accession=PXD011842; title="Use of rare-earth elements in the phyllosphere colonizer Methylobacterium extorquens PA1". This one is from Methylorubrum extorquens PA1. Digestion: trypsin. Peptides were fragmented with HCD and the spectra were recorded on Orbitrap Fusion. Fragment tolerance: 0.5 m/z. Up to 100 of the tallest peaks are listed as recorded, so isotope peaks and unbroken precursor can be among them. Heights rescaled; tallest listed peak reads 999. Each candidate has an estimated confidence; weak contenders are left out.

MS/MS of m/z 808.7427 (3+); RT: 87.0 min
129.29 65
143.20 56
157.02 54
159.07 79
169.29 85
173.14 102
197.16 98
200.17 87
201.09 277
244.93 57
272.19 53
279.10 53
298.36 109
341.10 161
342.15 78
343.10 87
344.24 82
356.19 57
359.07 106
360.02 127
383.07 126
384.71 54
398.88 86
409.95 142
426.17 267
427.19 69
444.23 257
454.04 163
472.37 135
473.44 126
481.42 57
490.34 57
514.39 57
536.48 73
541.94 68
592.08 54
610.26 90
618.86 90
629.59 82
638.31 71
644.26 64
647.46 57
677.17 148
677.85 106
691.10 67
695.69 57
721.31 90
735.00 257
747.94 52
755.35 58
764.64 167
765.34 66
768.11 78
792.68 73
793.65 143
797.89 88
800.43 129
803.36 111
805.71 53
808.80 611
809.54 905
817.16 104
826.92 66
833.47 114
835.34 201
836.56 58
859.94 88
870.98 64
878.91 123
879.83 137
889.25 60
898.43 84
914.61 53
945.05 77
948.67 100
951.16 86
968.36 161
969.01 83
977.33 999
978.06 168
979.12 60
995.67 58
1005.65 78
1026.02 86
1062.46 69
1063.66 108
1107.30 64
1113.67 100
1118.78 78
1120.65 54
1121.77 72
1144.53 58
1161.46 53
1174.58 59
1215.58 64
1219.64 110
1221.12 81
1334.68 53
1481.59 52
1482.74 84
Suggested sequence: AETGIPVFKFDVGDLASC(cam)EAGIK (prob. 0.99)
Monoisotopic mass: 2423.2043 Da | Share of listed intensity explained: 28% | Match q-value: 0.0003 | Residues whose order the peaks leave open: A1-E2, T3-G4, P6-V7, A16-S17, C18-A20, G21-K23
Annotation: 977.33 [y18++], 201.09 [b2], 444.23 [a5], 835.34 [y8], 341.10 [b4-H2O], 677.17 [y6], 472.37 [b5 or b9++], 878.91 [y16++], 1219.64 [y12], 1063.66 [y10], 359.07 [b4], 173.14 [a2], 948.67 [y9], 610.26 [y12++], 159.07 [y3++], 1120.65 [y11], 1334.68 [y13], 805.71 [y15++], 1481.59 [y14]